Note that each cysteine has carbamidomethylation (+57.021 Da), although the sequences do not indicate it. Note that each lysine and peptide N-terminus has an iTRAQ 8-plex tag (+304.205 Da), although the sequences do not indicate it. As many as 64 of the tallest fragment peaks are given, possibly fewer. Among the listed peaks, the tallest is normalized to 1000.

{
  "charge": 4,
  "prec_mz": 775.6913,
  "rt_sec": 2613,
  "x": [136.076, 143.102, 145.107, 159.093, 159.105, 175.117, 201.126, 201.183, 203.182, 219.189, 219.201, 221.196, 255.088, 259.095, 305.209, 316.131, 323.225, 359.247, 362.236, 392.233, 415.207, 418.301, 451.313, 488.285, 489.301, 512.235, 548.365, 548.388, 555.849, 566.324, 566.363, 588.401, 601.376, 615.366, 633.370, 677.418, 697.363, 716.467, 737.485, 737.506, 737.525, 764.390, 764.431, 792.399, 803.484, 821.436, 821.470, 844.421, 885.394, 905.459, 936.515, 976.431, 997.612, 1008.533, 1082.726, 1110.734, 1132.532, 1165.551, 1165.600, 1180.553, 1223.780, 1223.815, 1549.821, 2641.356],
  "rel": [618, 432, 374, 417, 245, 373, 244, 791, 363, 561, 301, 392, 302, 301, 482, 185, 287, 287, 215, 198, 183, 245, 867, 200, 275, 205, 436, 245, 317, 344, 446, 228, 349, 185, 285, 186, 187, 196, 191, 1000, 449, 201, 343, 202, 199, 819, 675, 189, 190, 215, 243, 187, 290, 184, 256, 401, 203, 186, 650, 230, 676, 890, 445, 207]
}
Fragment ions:
136.076	imm(Y)
159.093	imm(W)
175.117	y(1)
305.209	tag ion
359.247	y(3)
488.285	y(4)
555.849	b(4)^2+
601.376	y(5)
737.506	b(1)
764.431	y(6)
821.436	y(7)
997.612	b(3)
1110.734	b(4)
1165.600	y(10)
1223.780	b(5)
Peptide: KPYIIPVGGSNSLGTWGYIEAIR
Probability: 99%
Chemical formula: C130[13C]14H227N35[15N]2O38 | Theoretical neutral mass: 3098.7378 Da | Backbone bonds with an ion: 11 of 22 | Source protein: D-cysteine desulfhydrase (Ahy_B02g059782, A0A445AH65) | Species: Arachis hypogaea | Neutral mass: 3098.736 Da | Stretches of unproven order: P2-Y3, P6-L13, G14-W16, A21-I22

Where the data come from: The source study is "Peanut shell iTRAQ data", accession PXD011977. Species sampled: Arachis hypogaea. Proteins were subjected to digestion with trypsin. Instrument: TripleTOF 5600.